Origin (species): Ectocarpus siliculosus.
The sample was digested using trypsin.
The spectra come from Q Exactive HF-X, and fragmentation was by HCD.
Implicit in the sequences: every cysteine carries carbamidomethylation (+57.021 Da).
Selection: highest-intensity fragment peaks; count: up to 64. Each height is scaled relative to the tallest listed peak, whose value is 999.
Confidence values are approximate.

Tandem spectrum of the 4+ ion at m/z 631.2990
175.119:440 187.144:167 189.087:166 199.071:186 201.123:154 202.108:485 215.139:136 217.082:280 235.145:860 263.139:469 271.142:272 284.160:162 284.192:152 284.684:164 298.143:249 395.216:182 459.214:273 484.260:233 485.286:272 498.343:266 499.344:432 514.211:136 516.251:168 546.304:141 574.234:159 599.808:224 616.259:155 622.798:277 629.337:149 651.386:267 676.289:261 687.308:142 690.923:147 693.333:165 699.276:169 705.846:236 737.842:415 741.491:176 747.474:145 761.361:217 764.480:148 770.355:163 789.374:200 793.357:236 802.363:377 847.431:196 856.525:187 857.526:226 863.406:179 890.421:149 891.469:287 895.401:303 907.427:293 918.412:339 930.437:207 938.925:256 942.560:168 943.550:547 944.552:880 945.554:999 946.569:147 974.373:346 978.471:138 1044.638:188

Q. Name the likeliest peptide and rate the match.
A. VYVGNLSWETEWQDLKDHM[+15.9949]R
How sure: 99%
Could also be: none close

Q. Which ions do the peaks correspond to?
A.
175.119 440 y1
187.144 167 unknown
189.087 166 unknown
199.071 186 unknown
201.123 154 unknown
202.108 485 unknown
215.139 136 unknown
217.082 280 unknown
235.145 860 a2
263.139 469 b2
271.142 272 internal-VGN
284.160 162 unknown
284.192 152 unknown
284.684 164 unknown
298.143 249 unknown
395.216 182 y3-CH4SO
459.214 273 y3
484.260 233 unknown
485.286 272 unknown
498.343 266 unknown
499.344 432 unknown
514.211 136 unknown
516.251 168 b5-NH3
546.304 141 unknown
574.234 159 y4
599.808 224 unknown
616.259 155 unknown
622.798 277 y9++
629.337 149 b6-NH3
651.386 267 unknown
676.289 261 unknown
687.308 142 unknown
690.923 147 unknown
693.333 165 unknown
699.276 169 unknown
705.846 236 y11-CH4SO++
737.842 415 y11++
741.491 176 unknown
747.474 145 unknown
761.361 217 unknown
764.480 148 unknown
770.355 163 unknown
789.374 200 unknown
793.357 236 y12-H2O++
802.363 377 y12++
847.431 196 unknown
856.525 187 unknown
857.526 226 unknown
863.406 179 y13-CH4SO++
890.421 149 unknown
891.469 287 unknown
895.401 303 y13++
907.427 293 unknown
918.412 339 unknown
930.437 207 y7
938.925 256 y14++
942.560 168 unknown
943.550 547 unknown
944.552 880 unknown
945.554 999 unknown
946.569 147 unknown
974.373 346 unknown
978.471 138 unknown
1044.638 188 unknown

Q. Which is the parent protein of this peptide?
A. RRM domain-containing protein (Esi_0174_0047, D8LGN3), residues 51 to 70.

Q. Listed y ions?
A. y1, y3, y4, y7, y9, y11, y12, y13 and y14.

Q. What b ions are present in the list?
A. b2.